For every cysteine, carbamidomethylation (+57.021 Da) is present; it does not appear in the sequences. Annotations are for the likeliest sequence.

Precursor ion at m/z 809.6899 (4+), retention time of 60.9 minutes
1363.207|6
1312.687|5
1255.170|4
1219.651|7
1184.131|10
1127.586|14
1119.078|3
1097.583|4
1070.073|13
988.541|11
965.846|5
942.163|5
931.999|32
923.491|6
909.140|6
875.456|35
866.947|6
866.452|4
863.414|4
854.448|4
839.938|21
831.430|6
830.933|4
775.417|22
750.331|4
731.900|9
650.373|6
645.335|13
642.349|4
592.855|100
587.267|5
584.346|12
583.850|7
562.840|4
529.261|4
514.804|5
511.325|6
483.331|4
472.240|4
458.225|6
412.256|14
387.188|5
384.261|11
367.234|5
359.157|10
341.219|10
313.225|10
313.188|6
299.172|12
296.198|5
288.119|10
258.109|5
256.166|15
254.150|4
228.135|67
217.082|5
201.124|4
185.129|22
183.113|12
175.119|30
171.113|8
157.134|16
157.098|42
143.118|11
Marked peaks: 143.118 -> int VA-CO, 157.098 -> b2, 157.134 -> int AL-CO, 171.113 -> int VA, 175.119 -> y1, 183.113 -> int VT-H2O, 185.129 -> int AL, 201.124 -> int VT, 217.082 -> int TD, 228.135 -> b3, 256.166 -> int ALA, 258.109 -> int DAA, 288.119 -> int TDA, 313.225 -> a4, 341.219 -> b4, 359.157 -> int TDAA, 384.261 -> a5, 387.188 -> int AVTD, 412.256 -> b5, 483.331 -> a6, 511.325 -> b6, 584.346 -> y10-NH3++, 592.855 -> y10++, 650.373 -> y11++, 731.900 -> y12++, 775.417 -> y13++, 830.933 -> y14-H2O++, 831.430 -> y14-NH3++, 839.938 -> y14++, 866.452 -> y15-H2O++, 866.947 -> y15-NH3++, 875.456 -> y15++, 909.140 -> y24+++, 923.491 -> y16-NH3++, 931.999 -> y16++, 942.163 -> y25+++, 965.846 -> y26+++, 988.541 -> y17++, 1070.073 -> y18++, 1097.583 -> b12, 1119.078 -> y19-NH3++, 1127.586 -> y19++, 1184.131 -> y20++, 1219.651 -> y21++, 1255.170 -> y22++, 1312.687 -> y23++, 1363.207 -> y24++
Peptide call: GVALAVTDAALDYILAESYDPVYGARPIRR, 99%
Calculated mass: 3234.7037 Da; Mass error: +8.3 ppm; Intensity explained: 88%; Backbone bonds with an ion: 20 of 29; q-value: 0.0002; Protein match: Chaperone protein ClpB1 (CLPB1, P42730); Residues: 792-821; Measured neutral mass: 3234.730 Da; Stretches of unproven order: G1-V2, P21-R29

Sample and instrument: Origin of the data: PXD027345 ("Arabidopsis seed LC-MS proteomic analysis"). Organism(s): Arabidopsis thaliana. Freeze-dried seeds extracted in Tris/sucrose/KCl/MgCl2 buffer with cycloheximide and chloramphenicol; chloroform/methanol precipitation; tryptic digest; Oasis HLB SPE cleanup; nanoAcquity 2-D UPLC coupled to Q Exactive HF. Sample details: strain: Columbia-0; material: germinating seeds; genotype: wild type; extract: total protein, chloroform/methanol precipitation, tryptic digest. The proteins were cleaved with trypsin. Spectra were recorded on Q Exactive HF using HCD fragmentation.